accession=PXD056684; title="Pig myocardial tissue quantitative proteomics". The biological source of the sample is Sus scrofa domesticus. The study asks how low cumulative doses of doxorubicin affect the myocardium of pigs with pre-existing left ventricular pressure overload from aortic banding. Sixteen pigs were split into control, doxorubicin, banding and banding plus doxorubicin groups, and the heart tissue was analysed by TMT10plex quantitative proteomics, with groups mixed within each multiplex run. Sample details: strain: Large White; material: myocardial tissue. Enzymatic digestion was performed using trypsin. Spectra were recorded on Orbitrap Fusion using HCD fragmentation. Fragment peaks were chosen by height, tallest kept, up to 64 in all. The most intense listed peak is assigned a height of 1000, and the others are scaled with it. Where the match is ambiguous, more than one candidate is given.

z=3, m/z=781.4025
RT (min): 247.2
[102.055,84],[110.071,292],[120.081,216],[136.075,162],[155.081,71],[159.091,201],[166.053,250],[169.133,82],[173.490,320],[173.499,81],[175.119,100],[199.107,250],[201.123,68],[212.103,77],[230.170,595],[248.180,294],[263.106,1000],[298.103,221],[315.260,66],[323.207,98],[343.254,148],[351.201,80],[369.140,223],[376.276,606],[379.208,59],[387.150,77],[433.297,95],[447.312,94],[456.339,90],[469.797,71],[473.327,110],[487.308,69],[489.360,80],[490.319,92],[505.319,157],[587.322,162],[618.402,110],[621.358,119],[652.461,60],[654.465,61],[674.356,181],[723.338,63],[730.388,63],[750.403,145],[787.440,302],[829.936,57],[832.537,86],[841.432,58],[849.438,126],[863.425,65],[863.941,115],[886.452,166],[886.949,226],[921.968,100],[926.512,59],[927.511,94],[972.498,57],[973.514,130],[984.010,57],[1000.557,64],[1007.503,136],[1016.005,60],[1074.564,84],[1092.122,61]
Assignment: [+229.1629]-LEDSLWTGLTDQHIQIPM[+15.9949] (fairly high, 95%)
Share of listed intensity explained: 41% | Cleavages seen: 10 of 17 | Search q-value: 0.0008 | From protein: Acetyl-CoA acyltransferase 2 (ACAA2, A0A8D0NUH5) | Location: 144-161 | Protein's organism: Sus scrofa | Measured neutral mass: 2341.186 Da | Peptide ends: one end was not made by the enzyme | Residues the ladder does not order: E2-D3, G8-H13, I14-Q15
Matched peaks: 102.055: imm(E), 110.071: imm(H), 159.091: imm(W), 166.053: y(1), 199.107: y(2)-64, 230.170: intact tag, 263.106: y(2), 315.260: a(1), 343.254: b(1), 379.208: internal QHI, 587.322: b(3), 674.356: b(4), 787.440: b(5), 863.425: b(13)^2+, 973.514: b(6), 984.010: b(15)^2+, 1074.564: b(7)